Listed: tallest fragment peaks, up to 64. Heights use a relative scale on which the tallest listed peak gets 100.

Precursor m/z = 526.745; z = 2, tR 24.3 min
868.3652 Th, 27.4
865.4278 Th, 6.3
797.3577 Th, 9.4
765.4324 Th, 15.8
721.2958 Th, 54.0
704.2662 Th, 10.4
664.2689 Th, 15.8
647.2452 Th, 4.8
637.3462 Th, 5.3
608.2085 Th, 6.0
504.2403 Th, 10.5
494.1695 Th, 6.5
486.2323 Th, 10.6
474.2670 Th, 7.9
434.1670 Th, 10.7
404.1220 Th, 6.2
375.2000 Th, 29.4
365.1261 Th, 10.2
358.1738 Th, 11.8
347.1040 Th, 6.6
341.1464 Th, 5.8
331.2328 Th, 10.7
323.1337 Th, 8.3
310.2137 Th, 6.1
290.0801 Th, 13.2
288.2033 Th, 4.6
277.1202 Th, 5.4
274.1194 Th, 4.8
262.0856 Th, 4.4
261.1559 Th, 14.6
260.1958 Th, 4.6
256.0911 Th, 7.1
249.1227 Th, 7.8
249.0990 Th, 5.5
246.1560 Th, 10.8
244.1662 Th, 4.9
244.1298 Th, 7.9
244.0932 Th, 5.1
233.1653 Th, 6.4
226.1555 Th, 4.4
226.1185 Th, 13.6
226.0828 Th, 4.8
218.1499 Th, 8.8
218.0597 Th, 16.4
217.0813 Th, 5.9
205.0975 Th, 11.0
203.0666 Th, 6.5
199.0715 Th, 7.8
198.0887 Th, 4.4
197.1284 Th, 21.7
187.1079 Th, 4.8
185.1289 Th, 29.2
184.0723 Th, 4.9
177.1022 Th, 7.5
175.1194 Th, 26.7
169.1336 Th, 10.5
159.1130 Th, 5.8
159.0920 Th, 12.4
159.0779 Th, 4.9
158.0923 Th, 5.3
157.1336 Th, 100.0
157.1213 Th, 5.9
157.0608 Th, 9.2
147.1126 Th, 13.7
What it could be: {"ALFGC(cam)ENNK": "firm"}
Modified residues: carbamidomethylation on C5 | Chemical formula: C44H69N13O15S | Cleavages seen: 7 of 8 | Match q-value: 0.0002 | Protein match: Pyruvate dehydrogenase E1 component subunit alpha (MMYC01_201181, A0A175WGA1) | Taxon: Madurella mycetomatis | Cleavage: one end was not made by the enzyme | Order not shown by the fragments: A1-L2
Peak labels: 147.1126: y1 | 157.1336: a2 | 177.1022: internal FG-CO | 185.1289: b2 | 205.0975: internal FG | 218.0597: internal GC(cam) | 226.0828: internal EN-H2O | 244.0932: internal EN | 244.1298: y2-NH3 | 261.1559: y2 | 262.0856: internal C(cam)E-CO | 290.0801: internal C(cam)E | 347.1040: internal GC(cam)E | 358.1738: y3-NH3 | 365.1261: internal FGC(cam) | 375.2000: y3 | 404.1220: internal C(cam)EN | 486.2323: y4-H2O | 494.1695: internal FGC(cam)E | 504.2403: y4 | 647.2452: y5-NH3 | 664.2689: y5 | 704.2662: y6-NH3 | 721.2958: y6 | 868.3652: y7

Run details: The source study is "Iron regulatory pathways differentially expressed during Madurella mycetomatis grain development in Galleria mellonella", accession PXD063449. Source species: Madurella mycetomatis. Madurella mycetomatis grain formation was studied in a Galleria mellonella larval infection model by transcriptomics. Experimental condition: strain: MM55; material: mycelia; treatment: iron limitation; time: 7 days; medium: iron-deplete yeast nitrogen base with glucose and glutamine, pH 6.5; extract: SDS lysate, FASP tryptic digest. Enzyme used for proteolysis: trypsin. For these measurements the instrument was Q Exactive and fragmentation was done by HCD.